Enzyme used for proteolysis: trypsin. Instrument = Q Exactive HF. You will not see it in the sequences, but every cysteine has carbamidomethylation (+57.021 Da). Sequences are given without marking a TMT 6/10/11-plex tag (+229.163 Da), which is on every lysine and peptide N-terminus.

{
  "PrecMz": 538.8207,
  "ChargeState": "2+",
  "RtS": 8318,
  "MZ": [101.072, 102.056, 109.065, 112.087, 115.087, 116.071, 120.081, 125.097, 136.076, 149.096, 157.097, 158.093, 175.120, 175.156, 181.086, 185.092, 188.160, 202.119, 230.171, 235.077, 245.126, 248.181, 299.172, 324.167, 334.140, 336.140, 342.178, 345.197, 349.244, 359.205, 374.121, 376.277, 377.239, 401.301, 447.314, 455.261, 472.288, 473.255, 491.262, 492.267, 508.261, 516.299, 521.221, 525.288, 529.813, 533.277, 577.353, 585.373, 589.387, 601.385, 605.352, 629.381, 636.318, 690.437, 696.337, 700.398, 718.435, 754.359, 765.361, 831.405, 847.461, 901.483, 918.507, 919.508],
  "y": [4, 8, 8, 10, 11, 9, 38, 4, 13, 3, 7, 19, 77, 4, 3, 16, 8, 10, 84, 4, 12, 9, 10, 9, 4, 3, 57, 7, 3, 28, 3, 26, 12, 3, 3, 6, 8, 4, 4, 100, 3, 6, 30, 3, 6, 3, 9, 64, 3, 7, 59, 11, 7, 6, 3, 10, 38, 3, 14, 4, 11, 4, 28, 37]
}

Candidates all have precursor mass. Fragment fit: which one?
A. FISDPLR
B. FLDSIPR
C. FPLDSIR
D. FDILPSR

Pick D, FDILPSR. Matched b and y ions: 4 for A, 5 for B, 3 for C and 9 for D.

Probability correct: 98%
What each peak is:
  112.087 R-NH3 immonium
  120.081 F immonium
  157.097 PS-CO internal
  158.093 y1-NH3
  175.120 y1
  185.092 PS internal
  230.171 intact tag
  245.126 y2-NH3
  342.178 y3-NH3
  349.244 a1
  359.205 y3
  377.239 b1
  455.261 y4-NH3
  472.288 y4
  492.267 b2
  529.813 precursor-H2O²⁺
  577.353 a3
  585.373 y5
  605.352 b3
  690.437 a4
  700.398 y6
  718.435 b4